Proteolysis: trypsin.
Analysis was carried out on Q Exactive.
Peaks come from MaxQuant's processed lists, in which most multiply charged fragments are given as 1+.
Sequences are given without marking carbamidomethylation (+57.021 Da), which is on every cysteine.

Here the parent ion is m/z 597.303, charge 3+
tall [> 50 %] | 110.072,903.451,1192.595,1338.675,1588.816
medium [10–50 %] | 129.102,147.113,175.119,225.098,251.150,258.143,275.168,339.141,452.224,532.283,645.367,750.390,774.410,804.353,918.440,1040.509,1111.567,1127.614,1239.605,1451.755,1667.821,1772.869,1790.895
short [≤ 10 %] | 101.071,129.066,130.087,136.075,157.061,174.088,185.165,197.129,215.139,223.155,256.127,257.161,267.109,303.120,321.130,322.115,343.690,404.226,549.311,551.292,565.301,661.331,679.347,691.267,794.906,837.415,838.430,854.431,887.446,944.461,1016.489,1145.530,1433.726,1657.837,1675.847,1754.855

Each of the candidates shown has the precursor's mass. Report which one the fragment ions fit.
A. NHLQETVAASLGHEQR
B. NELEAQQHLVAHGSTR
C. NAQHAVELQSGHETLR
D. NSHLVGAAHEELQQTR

Select D (NSHLVGAAHEELQQTR).

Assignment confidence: high, 99%
Assigned peaks: imm Q at 101.071, imm H at 110.072, int(GA) at 129.066, a2 at 174.088, y1 at 175.119, int(HL-28) at 223.155, int(SH) at 225.098, int(HL) at 251.150, int(HE) at 267.109, b3-18 at 321.130, b3-17 at 322.115, b3 at 339.141, y3 at 404.226, b4 at 452.224, y4 at 532.283, b5 at 551.292, y5 at 645.367, b7 at 679.347, b8 at 750.390, y6 at 774.410, y14^2 at 794.906, y15^2 at 838.430, b9 at 887.446, y7 at 903.451, b10 at 1016.489, y8 at 1040.509, b11 at 1145.530, y11 at 1239.605, y12 at 1338.675, y13 at 1451.755, y14 at 1588.816, y15-18 at 1657.837, y15 at 1675.847